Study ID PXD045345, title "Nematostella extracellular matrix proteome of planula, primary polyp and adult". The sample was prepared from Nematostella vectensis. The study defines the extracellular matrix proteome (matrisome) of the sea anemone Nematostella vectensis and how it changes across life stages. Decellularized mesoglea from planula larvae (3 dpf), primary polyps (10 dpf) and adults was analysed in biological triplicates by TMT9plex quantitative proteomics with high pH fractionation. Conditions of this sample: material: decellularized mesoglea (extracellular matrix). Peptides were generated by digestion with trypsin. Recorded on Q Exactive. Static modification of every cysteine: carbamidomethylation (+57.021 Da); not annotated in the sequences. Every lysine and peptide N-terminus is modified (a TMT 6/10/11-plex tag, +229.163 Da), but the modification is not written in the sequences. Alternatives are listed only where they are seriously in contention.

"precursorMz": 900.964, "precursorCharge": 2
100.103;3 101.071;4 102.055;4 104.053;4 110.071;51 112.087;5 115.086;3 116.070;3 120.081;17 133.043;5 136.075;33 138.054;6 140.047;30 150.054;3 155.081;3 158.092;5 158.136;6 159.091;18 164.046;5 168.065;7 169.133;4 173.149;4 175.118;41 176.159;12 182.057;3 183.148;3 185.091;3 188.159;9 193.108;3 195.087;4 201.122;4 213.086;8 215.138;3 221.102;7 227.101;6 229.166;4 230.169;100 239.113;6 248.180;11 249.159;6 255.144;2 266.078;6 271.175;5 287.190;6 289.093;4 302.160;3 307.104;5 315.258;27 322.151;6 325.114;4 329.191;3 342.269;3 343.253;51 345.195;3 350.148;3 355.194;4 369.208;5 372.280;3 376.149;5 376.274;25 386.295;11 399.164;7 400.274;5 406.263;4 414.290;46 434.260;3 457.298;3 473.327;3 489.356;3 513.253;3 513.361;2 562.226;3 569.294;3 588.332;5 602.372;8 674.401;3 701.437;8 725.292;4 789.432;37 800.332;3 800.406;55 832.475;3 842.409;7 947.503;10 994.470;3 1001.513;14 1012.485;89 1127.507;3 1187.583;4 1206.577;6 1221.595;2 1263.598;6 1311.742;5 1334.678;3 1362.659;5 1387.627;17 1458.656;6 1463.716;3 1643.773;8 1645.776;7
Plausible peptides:
* LAPYDPDWYYIR	99%
Elemental formula: C85[13C]4H122N17[15N]O22 | Calculated mass: 1799.9086 Da | Bond coverage: 7 of 11 | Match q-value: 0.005 | Source protein: 40S ribosomal protein S19 (NEMVEDRAFT_v1g172396, A7SN77) | Taxon: Nematostella vectensis | Neutral mass: 1799.913 Da
Ion assignments: 112.087 Imm-R-NH3, 136.075 Imm-Y, 158.092 y1-NH3, 159.091 Imm-W, 175.118 y1, 185.091 int. DP-CO, 213.086 int. DP, 230.169 intact tag, 271.175 y2-NH3, 315.258 a1, 343.253 b1, 350.148 int. WY, 376.149 int. PYD, 386.295 a2, 399.164 int. PDW, 414.290 b2, 562.226 int. PDWY, 674.401 b4, 725.292 int. PDWYY, 789.432 b5, 800.406 y5, 994.470 y7-H2O, 1001.513 b7, 1012.485 y7, 1127.507 y8, 1187.583 b8, 1387.627 y10, 1458.656 y11